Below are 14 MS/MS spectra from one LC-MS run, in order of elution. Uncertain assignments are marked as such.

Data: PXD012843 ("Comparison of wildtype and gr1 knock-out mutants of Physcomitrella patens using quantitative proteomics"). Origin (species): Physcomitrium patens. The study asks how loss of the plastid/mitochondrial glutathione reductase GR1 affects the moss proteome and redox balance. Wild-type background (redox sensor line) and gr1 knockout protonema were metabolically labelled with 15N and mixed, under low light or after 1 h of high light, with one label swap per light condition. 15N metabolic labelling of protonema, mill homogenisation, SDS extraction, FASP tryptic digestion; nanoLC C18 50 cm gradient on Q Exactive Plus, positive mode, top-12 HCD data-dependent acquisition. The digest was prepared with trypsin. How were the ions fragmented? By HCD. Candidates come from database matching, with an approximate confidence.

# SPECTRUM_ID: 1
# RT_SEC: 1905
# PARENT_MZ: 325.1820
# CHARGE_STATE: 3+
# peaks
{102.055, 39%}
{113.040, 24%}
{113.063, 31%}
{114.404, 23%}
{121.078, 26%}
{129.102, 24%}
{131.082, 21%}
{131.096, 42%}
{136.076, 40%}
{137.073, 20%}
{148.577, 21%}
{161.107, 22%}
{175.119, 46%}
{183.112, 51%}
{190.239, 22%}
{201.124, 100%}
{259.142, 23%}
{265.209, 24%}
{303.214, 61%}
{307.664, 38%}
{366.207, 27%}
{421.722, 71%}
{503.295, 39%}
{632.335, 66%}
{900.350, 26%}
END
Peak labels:
y1	175.12
y2	303.21
y4	503.30
y5	632.34
y6^2	366.21
y5-H2O^2	307.66
y7-H2O^2	421.72
Imm-E	102.06
Likeliest peptide: IEVEAEKR
ID confidence: highly likely, 95%
Other candidates: none in contention
Formula: C41H72N12O15 | Cleavages seen: 5 of 7 | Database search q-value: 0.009

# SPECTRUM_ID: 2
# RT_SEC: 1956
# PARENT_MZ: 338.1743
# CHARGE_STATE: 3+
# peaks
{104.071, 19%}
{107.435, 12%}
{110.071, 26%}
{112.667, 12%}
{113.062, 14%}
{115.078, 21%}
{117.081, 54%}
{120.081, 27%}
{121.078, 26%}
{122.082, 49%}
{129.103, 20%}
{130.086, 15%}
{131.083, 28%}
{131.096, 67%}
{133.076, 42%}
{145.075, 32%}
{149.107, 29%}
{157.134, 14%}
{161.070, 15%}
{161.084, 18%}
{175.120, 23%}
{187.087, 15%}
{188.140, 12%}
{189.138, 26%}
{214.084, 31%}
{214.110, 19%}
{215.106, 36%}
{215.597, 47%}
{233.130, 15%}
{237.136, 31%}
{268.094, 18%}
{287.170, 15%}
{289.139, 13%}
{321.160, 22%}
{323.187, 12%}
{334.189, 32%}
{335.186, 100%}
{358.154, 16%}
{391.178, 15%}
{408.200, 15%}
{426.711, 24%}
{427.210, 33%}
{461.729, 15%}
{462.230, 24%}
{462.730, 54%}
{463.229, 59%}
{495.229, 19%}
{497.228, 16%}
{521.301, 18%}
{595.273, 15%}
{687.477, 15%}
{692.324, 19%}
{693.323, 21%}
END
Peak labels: none made
Likeliest peptide: no reliable match

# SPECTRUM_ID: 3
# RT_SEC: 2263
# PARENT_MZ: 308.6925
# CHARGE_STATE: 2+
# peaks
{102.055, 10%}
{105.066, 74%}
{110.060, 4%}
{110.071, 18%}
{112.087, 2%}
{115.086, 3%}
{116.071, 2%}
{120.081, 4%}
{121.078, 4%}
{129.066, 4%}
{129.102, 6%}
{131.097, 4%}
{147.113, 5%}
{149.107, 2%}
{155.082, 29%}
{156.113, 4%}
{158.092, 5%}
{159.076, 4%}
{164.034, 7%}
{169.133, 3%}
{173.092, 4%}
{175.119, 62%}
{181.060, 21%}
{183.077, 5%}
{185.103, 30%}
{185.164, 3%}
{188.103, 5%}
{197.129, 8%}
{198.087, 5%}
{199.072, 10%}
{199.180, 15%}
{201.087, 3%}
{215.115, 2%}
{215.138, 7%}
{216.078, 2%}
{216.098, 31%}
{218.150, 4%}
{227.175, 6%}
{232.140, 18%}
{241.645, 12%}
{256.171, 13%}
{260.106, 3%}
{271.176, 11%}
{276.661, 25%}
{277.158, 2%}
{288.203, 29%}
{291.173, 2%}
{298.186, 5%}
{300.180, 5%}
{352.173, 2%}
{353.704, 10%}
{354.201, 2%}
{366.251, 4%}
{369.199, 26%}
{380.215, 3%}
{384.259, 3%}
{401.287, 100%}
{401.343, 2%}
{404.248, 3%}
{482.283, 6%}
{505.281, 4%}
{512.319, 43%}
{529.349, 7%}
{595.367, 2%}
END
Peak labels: none made
Likeliest peptide: no peptide assigned

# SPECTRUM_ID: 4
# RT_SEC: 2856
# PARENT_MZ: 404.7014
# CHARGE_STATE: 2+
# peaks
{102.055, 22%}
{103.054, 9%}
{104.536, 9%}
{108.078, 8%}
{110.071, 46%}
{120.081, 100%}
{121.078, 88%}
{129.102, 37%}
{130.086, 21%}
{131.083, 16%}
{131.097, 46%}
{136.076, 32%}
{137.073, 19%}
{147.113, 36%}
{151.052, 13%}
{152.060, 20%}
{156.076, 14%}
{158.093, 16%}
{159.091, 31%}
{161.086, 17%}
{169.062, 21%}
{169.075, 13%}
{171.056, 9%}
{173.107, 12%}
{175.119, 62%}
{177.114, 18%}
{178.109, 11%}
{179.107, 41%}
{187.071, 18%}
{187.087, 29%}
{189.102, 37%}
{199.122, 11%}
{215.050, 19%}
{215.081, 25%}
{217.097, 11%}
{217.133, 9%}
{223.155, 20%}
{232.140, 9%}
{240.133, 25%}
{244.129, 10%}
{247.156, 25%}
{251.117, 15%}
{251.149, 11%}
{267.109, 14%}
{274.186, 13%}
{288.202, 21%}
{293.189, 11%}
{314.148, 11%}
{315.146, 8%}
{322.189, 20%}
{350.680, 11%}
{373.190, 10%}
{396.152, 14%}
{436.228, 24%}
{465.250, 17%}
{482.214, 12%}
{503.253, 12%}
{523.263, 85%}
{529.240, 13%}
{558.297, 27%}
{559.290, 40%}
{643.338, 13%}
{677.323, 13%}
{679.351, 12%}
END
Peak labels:
y1	175.12
y2	322.19
y3	436.23
y4	523.26
y6	679.35
b2	187.07
y1-NH3	158.09
b2-H2O	169.06
a1	102.06
internal GVS	244.13
Imm-F	120.08
Likeliest peptide: EGVSNFR
ID confidence: highly likely, 90%
Other candidates: none in contention
Formula: C34H53N11O12 | Cleavages seen: 6 of 6 | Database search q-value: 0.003

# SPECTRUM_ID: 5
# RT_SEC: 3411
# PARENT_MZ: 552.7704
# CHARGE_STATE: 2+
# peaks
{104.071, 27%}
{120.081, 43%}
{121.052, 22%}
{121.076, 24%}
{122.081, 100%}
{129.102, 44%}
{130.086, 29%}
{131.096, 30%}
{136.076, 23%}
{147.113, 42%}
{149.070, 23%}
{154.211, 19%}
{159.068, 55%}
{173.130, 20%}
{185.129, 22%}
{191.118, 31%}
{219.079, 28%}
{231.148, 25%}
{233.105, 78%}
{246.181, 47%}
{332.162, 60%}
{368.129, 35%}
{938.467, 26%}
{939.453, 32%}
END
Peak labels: none made
Likeliest peptide: unidentified

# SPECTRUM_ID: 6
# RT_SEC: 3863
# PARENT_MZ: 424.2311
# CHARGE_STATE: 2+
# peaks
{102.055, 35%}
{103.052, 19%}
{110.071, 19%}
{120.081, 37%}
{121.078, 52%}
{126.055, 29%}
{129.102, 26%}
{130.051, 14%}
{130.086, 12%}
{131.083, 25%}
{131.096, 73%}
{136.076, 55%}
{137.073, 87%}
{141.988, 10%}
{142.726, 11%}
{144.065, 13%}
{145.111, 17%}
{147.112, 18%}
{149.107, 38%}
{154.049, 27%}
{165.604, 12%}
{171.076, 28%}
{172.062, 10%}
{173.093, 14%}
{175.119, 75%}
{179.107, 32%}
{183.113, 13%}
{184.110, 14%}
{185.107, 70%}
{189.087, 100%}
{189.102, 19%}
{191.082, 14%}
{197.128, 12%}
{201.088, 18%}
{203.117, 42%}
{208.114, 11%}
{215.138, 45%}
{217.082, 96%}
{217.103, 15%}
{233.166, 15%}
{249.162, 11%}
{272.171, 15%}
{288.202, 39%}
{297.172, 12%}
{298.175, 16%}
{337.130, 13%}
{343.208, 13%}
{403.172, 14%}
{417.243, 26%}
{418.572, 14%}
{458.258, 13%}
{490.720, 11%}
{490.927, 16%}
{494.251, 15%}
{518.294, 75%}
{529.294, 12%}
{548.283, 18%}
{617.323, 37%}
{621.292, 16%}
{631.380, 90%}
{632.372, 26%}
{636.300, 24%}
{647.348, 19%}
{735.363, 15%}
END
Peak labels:
y1	175.12
y2	288.20
y3	417.24
y4	518.29
y5	631.38
b2	217.08
a2	189.09
Imm-E	102.06
Likeliest peptide: SEITELR
ID confidence: highly likely, 85%
Other candidates: none of these, less likely, 15%
Formula: C35H62N10O14 | Cleavages seen: 5 of 6 | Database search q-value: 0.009

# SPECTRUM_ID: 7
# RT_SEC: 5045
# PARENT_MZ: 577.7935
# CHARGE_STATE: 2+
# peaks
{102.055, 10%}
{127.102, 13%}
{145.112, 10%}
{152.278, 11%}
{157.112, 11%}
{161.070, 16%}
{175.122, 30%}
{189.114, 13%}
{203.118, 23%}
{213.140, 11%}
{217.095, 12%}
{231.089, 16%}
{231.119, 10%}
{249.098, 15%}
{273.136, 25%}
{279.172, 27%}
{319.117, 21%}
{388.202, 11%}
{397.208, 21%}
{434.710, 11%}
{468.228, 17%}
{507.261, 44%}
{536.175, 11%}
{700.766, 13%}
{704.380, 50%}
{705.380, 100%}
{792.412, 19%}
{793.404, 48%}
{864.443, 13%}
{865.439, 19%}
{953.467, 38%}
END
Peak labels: none made
Likeliest peptide: no peptide assigned

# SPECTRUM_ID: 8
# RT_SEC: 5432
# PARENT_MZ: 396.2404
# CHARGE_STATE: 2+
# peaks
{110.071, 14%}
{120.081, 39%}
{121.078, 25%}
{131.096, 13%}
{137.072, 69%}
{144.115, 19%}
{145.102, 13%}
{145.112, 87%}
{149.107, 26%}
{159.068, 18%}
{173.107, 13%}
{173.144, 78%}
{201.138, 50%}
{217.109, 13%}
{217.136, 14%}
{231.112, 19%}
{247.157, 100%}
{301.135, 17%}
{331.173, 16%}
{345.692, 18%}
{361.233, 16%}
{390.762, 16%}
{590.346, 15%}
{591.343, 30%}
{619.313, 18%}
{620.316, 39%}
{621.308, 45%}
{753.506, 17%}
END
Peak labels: none made
Likeliest peptide: none found

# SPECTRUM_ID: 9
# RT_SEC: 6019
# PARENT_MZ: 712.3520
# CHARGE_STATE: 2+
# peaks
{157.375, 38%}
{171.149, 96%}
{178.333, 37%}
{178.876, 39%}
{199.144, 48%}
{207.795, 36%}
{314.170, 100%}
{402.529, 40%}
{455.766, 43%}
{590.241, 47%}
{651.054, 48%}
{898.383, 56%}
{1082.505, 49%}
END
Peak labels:
y7	898.38
b2	199.14
b3	314.17
a2	171.15
Likeliest peptide: VVDVIYEEESNK
ID confidence: more likely than not, 75%
Other candidates: none of these, less likely, 25%

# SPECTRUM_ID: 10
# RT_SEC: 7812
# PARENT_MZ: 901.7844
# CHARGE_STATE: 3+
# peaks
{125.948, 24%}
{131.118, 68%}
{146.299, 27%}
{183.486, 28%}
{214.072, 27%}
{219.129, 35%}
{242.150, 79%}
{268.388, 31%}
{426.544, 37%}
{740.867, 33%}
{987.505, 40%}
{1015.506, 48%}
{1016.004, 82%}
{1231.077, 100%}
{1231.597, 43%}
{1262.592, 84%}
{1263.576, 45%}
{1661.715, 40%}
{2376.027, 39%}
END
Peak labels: none made
Likeliest peptide: unknown

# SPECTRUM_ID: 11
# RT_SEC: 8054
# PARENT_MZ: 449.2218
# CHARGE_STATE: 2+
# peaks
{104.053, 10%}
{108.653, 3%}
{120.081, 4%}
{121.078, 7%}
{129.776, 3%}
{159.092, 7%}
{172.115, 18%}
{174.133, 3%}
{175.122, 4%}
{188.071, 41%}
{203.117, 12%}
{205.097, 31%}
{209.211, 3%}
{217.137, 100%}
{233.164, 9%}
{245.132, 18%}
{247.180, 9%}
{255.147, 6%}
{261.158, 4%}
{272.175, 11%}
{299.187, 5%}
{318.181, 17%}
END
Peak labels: none made
Likeliest peptide: no peptide assigned

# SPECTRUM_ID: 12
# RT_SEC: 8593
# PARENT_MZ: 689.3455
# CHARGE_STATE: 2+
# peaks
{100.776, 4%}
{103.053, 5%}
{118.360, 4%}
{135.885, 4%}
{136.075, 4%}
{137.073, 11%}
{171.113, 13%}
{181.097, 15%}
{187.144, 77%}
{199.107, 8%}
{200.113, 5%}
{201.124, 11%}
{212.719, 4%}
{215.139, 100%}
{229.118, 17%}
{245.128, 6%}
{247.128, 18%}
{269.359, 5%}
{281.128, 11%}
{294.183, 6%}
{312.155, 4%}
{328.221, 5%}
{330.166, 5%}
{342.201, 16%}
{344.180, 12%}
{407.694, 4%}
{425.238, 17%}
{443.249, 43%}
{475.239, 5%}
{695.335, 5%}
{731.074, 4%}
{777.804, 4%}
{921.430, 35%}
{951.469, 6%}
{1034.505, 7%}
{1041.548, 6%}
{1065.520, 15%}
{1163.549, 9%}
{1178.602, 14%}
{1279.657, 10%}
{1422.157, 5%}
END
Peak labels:
y5	695.34
y7	921.43
y8	1034.51
y9	1163.55
b2	215.14
b3	344.18
a2	187.14
Imm-Y	136.08
Likeliest peptide: TIELPEDYLER
ID confidence: about even, 50%
Other candidates: none of these, about even, 50%

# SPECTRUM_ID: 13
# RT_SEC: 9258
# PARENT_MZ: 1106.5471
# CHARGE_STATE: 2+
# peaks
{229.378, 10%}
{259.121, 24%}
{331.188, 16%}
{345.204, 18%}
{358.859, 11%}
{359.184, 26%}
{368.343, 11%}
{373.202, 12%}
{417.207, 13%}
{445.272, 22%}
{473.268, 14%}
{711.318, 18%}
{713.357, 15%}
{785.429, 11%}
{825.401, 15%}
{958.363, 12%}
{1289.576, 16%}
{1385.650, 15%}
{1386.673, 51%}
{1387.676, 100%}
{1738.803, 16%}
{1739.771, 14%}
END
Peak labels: none made
Likeliest peptide: unassigned

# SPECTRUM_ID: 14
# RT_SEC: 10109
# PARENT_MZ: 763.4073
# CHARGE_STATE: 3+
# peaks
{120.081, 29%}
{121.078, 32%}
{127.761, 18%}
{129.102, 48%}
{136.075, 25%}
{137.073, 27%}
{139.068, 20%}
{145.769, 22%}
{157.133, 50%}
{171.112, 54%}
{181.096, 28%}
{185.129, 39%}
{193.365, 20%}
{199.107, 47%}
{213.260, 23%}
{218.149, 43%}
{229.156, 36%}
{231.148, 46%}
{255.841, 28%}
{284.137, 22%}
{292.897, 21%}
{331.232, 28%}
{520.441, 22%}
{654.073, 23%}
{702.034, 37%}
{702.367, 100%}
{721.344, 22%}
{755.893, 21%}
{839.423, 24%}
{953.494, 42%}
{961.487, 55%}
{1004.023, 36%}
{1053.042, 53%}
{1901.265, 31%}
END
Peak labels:
y2	218.15
y3	331.23
y9	961.49
y16^2	839.42
y18^2	953.49
y19^2	1004.02
y20^3	702.03
b2	185.13
y1-H2O	129.10
a2	157.13
Imm-F	120.08
Likeliest peptide: LAPTLDALAADFKDDSDVVIAK
ID confidence: highly likely, 90%
Other candidates: none in contention
Formula: C102H166N24O35 | Cleavages seen: 7 of 21 | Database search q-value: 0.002